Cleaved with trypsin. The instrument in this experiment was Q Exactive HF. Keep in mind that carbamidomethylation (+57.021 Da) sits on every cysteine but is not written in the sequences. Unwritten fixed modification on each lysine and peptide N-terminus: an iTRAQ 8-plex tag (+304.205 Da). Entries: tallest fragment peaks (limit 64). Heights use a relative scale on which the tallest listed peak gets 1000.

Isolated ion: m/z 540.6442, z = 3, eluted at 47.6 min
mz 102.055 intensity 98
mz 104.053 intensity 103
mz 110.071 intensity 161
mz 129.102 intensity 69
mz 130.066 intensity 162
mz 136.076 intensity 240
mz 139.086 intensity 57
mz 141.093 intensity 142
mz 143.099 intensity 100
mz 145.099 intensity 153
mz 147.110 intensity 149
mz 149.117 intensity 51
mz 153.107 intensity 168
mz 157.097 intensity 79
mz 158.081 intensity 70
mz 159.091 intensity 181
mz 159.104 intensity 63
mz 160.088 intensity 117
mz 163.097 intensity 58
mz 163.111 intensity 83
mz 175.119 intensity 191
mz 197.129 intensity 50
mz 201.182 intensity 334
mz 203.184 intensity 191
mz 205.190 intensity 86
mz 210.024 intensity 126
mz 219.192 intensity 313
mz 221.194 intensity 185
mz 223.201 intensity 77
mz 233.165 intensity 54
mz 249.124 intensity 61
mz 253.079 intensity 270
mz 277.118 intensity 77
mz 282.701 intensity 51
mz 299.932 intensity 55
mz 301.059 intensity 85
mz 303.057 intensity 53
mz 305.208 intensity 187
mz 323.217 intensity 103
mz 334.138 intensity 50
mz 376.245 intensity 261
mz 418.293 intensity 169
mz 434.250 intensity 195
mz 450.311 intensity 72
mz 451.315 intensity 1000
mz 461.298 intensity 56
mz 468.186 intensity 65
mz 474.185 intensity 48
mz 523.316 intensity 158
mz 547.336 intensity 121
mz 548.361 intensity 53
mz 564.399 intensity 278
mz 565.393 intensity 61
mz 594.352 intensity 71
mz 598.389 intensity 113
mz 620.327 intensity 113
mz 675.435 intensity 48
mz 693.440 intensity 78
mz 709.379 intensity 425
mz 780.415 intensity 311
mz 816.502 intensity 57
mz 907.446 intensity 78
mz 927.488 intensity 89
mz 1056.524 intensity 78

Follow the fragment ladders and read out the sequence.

The precursor is at m/z 540.6442, its charge is 3+, and its neutral mass is 1618.911 Da.

From the C-terminus, the y series, with water plus one proton (19.018) as its origin:
y1 451.315: +432.297 = K(+304.21)
y2 564.399: +113.084 = L/I
y3 693.440: +129.041 = E
Remaining mass between the last y ion and MH+: 926.48 = a gap, not read here

Stepping through the b ions from the N-terminus, beginning from a proton (1.007):
b1 376.245: +375.238 = A with the terminal +304.21
b2 523.316: +147.071 = F
b3 594.352: +71.036 = A
b4 709.379: +115.027 = D
b5 780.415: +71.036 = A
b6 927.488: +147.073 = F
b7 1056.524: +129.036 = E
Gap between the last b ion and the whole peptide (MH+, less water): 545.38 = possibly K(+304.21) + L/I (order not shown)

The peptide comes out as AFADAFEIK, calculated mass 1618.918 Da. The ladders do not distinguish L from I.

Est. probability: 0.99
Ion assignments: 451.315: y1; 709.379: b4; 780.415: b5; 564.399: y2; 376.245: b1; 305.208: intact tag; 523.316: b2; 102.055: imm E; 927.488: b6; 693.440: y3; 1056.524: b7; 594.352: b3; 282.701: y2^2; 334.138: internal FAD; 675.435: y3-H2O